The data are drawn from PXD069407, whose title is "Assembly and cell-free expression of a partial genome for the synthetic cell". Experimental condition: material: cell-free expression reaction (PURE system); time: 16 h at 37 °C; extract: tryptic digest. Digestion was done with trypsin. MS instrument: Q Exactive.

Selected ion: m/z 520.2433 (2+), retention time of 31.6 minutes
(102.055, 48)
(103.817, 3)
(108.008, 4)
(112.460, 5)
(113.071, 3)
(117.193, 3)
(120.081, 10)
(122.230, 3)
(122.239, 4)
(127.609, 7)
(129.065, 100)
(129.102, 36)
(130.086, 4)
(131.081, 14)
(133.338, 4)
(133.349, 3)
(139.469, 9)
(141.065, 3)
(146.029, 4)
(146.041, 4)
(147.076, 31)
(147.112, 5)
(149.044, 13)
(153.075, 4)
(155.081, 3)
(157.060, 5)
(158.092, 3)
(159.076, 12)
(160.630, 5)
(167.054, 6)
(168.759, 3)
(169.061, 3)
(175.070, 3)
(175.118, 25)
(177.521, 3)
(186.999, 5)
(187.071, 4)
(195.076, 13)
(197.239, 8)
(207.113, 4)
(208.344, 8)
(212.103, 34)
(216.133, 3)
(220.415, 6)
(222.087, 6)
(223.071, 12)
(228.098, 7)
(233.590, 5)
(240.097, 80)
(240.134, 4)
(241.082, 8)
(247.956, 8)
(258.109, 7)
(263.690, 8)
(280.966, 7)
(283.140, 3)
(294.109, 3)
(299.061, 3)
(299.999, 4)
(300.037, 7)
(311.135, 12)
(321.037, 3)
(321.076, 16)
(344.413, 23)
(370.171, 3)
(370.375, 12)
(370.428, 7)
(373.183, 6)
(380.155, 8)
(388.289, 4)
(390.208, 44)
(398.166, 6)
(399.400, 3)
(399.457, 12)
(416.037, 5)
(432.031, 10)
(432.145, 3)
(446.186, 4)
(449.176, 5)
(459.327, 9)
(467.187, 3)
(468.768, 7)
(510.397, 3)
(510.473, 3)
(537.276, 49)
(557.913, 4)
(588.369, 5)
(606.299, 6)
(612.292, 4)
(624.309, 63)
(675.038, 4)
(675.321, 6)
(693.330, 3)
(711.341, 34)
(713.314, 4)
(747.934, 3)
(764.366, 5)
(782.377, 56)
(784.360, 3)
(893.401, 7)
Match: EQASSFTNR (high, 99%)
Modifications: none | Molecular formula: C42H66N14O17 | Calculated mass: 1038.4730 Da | Precursor mass error: -1.0 ppm | Bond coverage: 6 of 8 | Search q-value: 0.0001
Explained peaks:
- b2-H2O+, 240.097
- y5+, 624.309
- y7+, 782.377
- y4+, 537.276
- a1+, 102.055
- y3+, 390.208
- y6+, 711.341
- int(SS-CO), 147.076
- y1+, 175.118
- int(AS-CO), 131.081
- b3-H2O+, 311.135
- int(AS), 159.076
- imm(F), 120.081
- b2-NH3+, 241.082
- y8-NH3+, 893.401
- b2+, 258.109
- y3-NH3+, 373.183
- y5-H2O+, 606.299
- b4-H2O+, 398.166
- int(SS-H2O), 157.060
- y7-H2O+, 764.366
- y1-NH3+, 158.092
- int(SS), 175.070
- int(AS-H2O), 141.065
- y6-H2O+, 693.330